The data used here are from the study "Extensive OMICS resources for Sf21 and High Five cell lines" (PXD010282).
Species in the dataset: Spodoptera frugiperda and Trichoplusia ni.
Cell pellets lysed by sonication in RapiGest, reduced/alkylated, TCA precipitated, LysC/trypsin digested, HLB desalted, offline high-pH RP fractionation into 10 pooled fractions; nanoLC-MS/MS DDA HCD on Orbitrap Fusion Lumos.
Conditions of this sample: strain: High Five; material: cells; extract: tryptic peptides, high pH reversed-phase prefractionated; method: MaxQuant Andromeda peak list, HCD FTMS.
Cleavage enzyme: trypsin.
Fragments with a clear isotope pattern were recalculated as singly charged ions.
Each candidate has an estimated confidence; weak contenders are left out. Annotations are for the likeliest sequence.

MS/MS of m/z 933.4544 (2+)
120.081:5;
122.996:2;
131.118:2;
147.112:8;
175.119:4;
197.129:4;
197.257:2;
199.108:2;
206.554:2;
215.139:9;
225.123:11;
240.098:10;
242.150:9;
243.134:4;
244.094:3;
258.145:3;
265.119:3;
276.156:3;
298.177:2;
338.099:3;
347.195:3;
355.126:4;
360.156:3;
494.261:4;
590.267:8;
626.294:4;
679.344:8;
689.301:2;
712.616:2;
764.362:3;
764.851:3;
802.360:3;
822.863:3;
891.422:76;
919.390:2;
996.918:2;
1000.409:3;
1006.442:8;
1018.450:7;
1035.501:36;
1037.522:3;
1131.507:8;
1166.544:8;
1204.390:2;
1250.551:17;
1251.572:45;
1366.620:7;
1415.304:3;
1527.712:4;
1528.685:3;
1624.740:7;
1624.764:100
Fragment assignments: 147.112 y1 +K, 276.156 y2 +E, 347.195 y3 +A, 494.261 y4 +F, 1035.501 y9, 1166.544 y10 +M, 1527.712 y13 +PTY, 764.362 y13++, 1624.764 y14 +P, 242.150 b2 +LQ, 258.145 y2-H2O, 225.123 b2-NH3, 197.129 internal TL-H2O, 199.108 internal PT, 215.139 internal TL, 265.119 internal TY, 590.267 internal PPTYM, 120.081 imm F
Candidates:
#1 LQPPTYMPDDTLFAEK (prob. 0.99)
Mods: none | Theoretical neutral mass: 1864.8917 Da | Explained intensity: 46%